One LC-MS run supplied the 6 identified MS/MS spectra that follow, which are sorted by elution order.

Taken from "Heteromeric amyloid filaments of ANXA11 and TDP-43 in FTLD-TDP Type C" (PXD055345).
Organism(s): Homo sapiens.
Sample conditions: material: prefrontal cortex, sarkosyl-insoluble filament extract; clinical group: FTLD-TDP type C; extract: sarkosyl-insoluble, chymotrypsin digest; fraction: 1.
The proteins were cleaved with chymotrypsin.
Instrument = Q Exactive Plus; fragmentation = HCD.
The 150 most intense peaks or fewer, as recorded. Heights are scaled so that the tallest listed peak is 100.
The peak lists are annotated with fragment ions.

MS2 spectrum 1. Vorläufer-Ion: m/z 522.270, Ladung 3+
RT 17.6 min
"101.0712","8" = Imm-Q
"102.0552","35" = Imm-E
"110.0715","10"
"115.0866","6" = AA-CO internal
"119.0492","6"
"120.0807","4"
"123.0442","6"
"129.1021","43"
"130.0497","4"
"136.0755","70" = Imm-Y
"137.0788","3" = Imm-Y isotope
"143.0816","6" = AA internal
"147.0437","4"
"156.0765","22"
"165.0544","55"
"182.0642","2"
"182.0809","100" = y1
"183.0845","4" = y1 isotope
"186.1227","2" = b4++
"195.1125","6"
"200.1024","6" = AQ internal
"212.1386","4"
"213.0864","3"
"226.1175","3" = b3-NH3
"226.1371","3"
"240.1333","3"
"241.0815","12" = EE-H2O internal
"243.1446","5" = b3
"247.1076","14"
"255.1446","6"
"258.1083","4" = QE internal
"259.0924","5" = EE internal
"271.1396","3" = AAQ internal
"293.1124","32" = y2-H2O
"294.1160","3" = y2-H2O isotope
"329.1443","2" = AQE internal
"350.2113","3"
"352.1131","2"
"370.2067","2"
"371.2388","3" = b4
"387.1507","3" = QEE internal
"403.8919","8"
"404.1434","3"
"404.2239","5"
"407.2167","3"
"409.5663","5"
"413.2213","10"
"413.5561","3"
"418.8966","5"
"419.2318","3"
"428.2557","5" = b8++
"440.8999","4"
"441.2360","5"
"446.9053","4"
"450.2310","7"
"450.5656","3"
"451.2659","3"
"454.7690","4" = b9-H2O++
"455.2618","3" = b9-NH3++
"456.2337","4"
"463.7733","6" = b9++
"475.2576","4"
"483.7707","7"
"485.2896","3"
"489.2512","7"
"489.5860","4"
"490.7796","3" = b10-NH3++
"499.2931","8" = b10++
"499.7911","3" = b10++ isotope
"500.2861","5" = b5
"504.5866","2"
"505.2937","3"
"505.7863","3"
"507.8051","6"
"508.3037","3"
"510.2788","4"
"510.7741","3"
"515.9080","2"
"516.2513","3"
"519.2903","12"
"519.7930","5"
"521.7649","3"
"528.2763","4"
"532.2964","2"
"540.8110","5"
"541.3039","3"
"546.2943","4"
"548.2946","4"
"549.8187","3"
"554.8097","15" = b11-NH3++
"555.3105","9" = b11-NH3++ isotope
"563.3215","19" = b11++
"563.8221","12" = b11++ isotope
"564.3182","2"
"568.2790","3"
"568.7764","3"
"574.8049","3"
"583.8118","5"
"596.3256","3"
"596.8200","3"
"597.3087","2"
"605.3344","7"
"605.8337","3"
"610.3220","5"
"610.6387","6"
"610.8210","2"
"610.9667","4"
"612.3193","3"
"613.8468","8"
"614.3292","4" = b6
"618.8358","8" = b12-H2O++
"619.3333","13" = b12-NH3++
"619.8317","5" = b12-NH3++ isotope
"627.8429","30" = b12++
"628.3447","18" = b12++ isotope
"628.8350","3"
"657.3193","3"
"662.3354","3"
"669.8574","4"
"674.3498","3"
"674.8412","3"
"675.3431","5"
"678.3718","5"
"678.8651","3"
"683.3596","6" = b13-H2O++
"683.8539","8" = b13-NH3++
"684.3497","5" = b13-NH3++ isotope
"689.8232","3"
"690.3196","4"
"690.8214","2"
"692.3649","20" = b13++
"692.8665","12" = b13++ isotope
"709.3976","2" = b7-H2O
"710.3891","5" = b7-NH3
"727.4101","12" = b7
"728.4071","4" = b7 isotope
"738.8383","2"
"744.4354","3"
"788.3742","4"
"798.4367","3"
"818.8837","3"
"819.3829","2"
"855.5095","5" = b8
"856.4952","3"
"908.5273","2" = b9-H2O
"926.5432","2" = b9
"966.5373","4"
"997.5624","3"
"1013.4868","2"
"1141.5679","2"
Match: GGKKENLKAAQEEY, 0.99
Bond coverage: 11 of 13

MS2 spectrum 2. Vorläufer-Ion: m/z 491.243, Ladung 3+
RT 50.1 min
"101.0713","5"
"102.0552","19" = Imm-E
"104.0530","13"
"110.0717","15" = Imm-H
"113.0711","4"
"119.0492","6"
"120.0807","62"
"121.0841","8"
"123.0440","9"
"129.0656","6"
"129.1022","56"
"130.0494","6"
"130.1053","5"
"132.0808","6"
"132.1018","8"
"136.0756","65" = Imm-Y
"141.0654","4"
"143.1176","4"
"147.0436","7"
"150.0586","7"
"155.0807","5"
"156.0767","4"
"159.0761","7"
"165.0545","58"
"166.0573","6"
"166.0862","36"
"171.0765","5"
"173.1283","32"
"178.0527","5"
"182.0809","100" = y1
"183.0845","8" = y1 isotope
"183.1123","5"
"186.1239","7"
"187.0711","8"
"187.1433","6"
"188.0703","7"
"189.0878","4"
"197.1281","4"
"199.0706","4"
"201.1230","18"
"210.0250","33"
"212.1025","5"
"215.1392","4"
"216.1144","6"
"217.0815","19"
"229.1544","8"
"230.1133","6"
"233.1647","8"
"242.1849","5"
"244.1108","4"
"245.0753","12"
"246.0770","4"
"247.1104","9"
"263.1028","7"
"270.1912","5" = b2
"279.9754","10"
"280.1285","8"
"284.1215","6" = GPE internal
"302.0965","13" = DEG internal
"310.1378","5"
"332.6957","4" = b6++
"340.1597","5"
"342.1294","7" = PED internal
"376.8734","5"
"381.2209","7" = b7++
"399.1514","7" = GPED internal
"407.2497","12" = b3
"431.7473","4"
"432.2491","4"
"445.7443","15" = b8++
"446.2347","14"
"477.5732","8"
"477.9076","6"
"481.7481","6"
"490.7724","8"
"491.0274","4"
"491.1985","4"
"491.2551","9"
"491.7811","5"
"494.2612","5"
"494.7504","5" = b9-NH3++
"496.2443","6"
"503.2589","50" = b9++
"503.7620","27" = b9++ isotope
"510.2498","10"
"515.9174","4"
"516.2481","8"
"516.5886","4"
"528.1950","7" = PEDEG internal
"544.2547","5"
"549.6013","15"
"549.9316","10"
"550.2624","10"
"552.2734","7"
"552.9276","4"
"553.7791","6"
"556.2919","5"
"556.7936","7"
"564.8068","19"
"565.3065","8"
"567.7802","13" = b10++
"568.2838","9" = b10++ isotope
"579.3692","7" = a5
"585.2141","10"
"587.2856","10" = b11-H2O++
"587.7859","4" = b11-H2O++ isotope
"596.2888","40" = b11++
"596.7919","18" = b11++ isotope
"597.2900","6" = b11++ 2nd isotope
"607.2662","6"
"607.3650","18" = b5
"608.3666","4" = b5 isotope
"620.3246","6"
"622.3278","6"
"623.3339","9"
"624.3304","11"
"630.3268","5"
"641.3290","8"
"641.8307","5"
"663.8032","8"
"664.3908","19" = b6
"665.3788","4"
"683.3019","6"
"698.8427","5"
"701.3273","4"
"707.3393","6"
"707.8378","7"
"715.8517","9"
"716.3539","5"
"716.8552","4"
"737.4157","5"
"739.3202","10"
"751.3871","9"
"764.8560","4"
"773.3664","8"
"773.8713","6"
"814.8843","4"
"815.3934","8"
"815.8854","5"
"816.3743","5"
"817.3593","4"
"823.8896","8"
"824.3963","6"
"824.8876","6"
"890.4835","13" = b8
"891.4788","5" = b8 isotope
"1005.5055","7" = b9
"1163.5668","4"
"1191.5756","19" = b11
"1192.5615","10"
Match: RLHSLGPEDEGVY, 0.99
Bond coverage: 10 of 12

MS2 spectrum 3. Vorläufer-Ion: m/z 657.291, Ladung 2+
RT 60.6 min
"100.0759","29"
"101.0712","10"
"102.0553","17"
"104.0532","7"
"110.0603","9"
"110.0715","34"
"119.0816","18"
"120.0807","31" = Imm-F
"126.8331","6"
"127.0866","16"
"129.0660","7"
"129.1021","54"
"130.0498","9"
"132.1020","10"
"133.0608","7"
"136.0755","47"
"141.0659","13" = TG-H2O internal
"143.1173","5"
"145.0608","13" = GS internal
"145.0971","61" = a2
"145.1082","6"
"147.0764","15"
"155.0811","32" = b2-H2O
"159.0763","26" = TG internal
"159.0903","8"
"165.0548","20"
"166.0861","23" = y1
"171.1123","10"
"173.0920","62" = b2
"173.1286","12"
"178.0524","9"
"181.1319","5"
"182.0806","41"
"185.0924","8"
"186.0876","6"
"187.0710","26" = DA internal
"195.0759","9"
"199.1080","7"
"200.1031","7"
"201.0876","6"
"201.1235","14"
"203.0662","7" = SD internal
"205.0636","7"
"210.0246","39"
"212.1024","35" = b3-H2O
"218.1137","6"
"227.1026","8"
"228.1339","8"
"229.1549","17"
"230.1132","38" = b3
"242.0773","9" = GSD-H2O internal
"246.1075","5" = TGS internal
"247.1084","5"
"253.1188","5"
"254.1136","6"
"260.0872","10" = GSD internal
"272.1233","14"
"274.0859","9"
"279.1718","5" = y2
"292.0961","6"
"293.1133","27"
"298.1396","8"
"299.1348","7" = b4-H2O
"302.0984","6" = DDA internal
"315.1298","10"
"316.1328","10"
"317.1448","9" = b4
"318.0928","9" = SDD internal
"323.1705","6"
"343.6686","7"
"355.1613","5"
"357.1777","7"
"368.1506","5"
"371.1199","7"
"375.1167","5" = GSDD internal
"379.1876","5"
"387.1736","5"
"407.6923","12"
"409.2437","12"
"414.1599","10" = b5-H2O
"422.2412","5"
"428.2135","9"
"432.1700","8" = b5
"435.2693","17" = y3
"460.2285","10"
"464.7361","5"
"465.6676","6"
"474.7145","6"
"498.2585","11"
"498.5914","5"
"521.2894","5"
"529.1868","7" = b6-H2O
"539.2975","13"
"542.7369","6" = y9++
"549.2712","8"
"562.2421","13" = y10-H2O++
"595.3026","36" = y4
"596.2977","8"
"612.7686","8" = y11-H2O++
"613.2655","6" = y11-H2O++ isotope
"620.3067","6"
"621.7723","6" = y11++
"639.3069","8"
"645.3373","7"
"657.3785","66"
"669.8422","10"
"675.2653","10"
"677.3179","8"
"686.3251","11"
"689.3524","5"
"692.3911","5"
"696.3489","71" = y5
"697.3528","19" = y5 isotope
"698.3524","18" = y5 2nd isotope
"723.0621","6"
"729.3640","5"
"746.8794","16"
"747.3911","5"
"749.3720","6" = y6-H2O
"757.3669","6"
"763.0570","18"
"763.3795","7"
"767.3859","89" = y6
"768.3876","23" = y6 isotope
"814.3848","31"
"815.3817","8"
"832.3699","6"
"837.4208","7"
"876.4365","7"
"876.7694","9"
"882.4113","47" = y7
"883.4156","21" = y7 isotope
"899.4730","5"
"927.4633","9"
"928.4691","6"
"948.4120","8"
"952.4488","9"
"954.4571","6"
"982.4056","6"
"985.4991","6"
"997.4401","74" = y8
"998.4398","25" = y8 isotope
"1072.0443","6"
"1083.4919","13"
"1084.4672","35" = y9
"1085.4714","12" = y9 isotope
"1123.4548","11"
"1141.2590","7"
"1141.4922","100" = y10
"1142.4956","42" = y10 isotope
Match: ATGSDDATC(+57.02)RLF, 0.99
Bond coverage: 11 of 11

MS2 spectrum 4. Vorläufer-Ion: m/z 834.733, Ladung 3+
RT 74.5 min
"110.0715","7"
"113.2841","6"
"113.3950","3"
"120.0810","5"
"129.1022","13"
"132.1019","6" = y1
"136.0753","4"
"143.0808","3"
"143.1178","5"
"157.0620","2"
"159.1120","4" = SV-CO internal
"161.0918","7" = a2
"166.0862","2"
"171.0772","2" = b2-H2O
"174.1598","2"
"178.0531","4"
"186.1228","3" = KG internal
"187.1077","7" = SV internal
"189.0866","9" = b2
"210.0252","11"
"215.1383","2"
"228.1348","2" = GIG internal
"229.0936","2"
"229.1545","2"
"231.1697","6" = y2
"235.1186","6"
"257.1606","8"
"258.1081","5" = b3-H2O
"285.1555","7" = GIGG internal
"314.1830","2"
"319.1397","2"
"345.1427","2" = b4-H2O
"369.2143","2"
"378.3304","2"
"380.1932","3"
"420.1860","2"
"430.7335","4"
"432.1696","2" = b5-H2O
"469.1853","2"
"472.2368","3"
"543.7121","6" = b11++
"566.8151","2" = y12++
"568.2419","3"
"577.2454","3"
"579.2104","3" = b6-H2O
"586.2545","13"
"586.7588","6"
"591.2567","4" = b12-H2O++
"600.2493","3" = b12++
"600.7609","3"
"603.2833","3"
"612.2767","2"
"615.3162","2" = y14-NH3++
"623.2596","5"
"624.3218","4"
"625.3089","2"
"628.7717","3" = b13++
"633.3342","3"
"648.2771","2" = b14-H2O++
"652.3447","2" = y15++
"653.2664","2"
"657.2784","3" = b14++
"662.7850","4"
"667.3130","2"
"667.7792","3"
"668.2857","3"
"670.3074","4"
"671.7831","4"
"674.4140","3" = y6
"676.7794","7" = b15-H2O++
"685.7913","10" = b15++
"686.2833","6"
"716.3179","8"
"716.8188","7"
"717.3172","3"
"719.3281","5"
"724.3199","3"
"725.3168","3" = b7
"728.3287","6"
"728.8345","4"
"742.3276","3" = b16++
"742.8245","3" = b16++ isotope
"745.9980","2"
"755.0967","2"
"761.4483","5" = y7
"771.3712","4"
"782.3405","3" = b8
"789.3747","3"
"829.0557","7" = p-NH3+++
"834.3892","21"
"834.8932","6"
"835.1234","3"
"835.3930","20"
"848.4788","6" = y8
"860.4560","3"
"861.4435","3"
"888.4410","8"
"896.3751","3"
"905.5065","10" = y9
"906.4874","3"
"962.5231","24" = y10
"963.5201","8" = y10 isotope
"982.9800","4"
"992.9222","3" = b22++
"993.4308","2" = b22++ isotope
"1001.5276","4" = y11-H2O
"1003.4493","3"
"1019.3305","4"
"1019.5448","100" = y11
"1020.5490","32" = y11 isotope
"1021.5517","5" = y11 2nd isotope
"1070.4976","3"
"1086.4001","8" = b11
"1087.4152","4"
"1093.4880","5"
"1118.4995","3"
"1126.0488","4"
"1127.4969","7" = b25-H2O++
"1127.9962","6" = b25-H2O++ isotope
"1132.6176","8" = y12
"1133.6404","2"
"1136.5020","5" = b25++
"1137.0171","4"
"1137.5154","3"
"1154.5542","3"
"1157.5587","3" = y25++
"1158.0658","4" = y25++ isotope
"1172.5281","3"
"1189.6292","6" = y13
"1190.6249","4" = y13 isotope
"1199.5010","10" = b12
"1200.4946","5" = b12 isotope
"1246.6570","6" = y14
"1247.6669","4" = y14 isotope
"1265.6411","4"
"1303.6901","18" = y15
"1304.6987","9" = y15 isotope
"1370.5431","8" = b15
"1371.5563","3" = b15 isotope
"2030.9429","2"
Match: TSSSSM(+15.99)KGSC(+57.02)GIGGGIGGGSSRISSVL, 0.99
Bond coverage: 17 of 26

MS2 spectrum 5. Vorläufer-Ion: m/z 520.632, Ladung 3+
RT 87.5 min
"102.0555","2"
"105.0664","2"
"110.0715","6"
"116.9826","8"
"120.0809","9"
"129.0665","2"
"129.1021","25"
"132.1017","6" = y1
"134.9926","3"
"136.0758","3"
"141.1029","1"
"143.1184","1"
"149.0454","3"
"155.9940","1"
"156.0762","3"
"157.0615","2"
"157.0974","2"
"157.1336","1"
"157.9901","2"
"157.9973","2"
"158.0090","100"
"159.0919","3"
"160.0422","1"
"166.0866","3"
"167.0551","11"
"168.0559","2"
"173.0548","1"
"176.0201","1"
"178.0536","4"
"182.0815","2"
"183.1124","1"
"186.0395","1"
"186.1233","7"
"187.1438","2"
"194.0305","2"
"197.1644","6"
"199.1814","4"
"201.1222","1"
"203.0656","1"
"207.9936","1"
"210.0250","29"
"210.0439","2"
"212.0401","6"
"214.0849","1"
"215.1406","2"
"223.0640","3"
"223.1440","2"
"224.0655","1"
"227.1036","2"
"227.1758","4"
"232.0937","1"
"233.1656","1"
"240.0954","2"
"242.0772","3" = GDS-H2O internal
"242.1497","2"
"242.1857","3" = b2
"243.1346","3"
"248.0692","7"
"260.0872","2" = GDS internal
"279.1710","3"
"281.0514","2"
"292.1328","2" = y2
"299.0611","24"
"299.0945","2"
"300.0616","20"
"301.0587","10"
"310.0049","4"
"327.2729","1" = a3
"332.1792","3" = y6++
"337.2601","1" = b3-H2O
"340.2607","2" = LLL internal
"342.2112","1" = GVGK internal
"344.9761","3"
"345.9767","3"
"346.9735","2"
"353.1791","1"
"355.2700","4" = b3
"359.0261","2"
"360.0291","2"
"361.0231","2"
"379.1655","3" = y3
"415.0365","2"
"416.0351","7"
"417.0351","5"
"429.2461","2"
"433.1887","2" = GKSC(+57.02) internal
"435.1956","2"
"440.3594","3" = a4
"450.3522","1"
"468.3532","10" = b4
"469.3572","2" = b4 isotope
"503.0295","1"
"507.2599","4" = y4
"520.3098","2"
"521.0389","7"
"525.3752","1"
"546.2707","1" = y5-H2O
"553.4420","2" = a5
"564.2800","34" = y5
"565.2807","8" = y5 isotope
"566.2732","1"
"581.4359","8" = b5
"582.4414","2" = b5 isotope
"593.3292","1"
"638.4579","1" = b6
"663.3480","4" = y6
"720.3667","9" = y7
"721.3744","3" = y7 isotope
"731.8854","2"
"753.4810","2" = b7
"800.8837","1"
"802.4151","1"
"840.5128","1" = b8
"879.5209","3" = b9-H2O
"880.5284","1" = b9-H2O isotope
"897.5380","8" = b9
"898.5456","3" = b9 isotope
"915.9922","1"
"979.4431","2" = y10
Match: KLLLIGDSGVGKSC(+57.02)L, 0.95
Bond coverage: 13 of 14

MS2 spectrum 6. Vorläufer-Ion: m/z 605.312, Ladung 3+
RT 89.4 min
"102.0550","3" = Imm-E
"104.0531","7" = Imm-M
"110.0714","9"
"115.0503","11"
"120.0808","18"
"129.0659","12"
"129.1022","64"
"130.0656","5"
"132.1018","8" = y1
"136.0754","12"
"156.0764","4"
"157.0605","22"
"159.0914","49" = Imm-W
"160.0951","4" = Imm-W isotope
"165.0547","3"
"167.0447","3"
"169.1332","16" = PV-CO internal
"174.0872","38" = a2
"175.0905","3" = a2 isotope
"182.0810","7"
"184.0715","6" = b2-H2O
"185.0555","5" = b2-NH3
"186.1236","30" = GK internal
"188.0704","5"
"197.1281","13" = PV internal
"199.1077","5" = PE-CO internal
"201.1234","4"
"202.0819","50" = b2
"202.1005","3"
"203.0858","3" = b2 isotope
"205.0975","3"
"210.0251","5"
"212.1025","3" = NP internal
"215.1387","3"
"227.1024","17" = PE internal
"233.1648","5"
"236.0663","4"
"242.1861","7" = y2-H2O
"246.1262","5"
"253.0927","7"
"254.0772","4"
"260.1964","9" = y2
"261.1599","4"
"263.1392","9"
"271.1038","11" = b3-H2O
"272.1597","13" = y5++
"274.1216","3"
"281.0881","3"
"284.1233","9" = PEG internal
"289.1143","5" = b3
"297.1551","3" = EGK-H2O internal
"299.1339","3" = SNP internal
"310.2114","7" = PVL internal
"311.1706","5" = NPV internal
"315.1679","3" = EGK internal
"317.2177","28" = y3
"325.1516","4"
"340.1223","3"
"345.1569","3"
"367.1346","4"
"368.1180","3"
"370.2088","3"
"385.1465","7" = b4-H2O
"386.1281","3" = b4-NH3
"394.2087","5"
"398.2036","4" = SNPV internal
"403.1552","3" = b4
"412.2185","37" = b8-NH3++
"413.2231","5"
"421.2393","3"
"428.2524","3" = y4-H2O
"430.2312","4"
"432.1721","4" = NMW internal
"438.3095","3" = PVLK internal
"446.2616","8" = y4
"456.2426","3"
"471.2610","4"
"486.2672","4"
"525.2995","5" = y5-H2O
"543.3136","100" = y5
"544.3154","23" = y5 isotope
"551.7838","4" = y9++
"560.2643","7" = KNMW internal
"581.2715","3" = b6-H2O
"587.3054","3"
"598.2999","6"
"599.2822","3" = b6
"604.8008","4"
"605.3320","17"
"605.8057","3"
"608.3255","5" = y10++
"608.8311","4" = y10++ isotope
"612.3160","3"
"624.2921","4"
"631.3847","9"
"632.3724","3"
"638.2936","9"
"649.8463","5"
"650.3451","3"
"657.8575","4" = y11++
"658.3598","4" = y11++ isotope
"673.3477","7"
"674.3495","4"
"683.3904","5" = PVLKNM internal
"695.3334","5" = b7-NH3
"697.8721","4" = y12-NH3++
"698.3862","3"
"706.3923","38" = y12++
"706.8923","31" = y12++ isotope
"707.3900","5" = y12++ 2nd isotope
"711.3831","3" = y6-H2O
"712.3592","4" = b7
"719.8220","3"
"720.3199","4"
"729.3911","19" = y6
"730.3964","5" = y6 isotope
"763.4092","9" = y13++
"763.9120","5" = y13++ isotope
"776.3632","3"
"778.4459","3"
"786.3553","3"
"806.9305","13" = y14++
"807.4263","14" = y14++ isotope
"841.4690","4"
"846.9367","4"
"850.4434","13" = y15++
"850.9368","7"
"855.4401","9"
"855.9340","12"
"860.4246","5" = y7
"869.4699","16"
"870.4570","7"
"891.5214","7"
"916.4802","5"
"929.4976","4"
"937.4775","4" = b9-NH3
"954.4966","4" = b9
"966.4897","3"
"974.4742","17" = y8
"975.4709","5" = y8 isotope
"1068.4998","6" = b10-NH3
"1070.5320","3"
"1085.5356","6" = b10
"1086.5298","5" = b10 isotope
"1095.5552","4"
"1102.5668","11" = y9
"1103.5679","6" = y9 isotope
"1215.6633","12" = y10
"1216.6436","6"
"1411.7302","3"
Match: NSSNPVLKNMWPEGKL, 0.99
Bond coverage: 15 of 15